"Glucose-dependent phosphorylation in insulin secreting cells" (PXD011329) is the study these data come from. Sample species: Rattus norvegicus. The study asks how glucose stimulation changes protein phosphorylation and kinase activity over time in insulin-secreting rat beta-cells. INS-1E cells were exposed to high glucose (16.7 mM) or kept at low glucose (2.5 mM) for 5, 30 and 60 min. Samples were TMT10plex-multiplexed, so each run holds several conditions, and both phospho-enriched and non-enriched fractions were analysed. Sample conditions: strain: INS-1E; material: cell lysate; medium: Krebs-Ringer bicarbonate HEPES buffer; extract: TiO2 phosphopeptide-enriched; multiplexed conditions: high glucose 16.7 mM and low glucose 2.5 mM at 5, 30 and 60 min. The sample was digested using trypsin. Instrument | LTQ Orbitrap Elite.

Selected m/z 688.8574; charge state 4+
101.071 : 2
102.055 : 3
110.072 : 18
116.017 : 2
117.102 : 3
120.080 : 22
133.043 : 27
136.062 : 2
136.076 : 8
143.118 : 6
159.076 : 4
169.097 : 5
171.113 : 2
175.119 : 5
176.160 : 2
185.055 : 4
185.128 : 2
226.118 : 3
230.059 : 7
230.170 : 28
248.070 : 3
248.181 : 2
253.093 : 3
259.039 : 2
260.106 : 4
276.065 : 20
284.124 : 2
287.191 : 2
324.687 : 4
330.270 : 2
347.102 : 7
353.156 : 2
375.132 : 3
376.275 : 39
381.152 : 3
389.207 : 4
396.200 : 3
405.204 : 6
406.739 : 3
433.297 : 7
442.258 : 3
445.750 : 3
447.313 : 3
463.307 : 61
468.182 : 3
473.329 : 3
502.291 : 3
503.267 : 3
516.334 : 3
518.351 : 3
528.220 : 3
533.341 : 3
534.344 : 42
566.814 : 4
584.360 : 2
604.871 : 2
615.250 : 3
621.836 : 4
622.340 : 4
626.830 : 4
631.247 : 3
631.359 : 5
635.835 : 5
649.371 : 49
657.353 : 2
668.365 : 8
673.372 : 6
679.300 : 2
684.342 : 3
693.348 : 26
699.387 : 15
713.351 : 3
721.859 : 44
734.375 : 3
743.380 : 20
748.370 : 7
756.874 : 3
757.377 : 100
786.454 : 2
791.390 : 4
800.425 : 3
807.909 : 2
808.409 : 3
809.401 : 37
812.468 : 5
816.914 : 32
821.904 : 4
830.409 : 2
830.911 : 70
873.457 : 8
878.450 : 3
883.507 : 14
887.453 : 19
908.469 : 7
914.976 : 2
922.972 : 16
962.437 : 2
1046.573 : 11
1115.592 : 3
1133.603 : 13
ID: [+229.1629]-GPVTDLAYSHDGAFLAVC[+57.0215]DASK[+229.1629]
Confidence in the match: 99%
PTMs: a TMT 6/10/11-plex tag on the N-terminus, carbamidomethylation on C18 and a TMT 6/10/11-plex tag on K22
Molecular formula: C116[13C]8H192N28[15N]2O38S
Explained intensity: 78%
Backbone bonds with an ion: 19 of 21
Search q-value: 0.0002
Source protein: WD repeat-containing protein 1 (Wdr1, Q5RKI0)
Species: Rattus norvegicus
Ion assignments: 757.38 (b13^2) | 830.91 (b14^2) | 463.31 (y2) | 649.37 (y4) | 721.86 (b12^2) | 534.34 (y3) | 376.28 (y1) | 809.40 (y5) | 230.17 (cleaved tag) | 133.04 (immonium C(cam)) | 693.35 (b11^2) | 120.08 (immonium F) | 276.07 (int. C[+57.0215]D) | 887.45 (b15^2) | 110.07 (immonium H) | 922.97 (b16^2) | 699.39 (b5) | 883.51 (b7) | 1133.60 (b9) | 1046.57 (b8) | 136.08 (immonium Y) | 347.10 (int. C[+57.0215]DA) | 908.47 (y6) | 748.37 (b13-18^2) | 405.20 (y5^2) | 143.12 (int. AV-28) | 635.84 (b10^2) | 812.47 (b6) | 631.36 (y4-18) | 260.11 (int. VC[+57.0215]) | 626.83 (b10-18^2) | 791.39 (y5-18) | 821.90 (b14-18^2) | 159.08 (int. AS) | 1115.59 (b9-18) | 381.15 (int. HDGA) | 375.13 (int. VC[+57.0215]D) | 253.09 (int. HD) | 248.07 (int. C[+57.0215]D-28) | 516.33 (y3-18) | 396.20 (y5-18^2) | 878.45 (b15-18^2) | 287.19 (b1) | 584.36 (b4) | 171.11 (int. AV) | 185.13 (int. LA)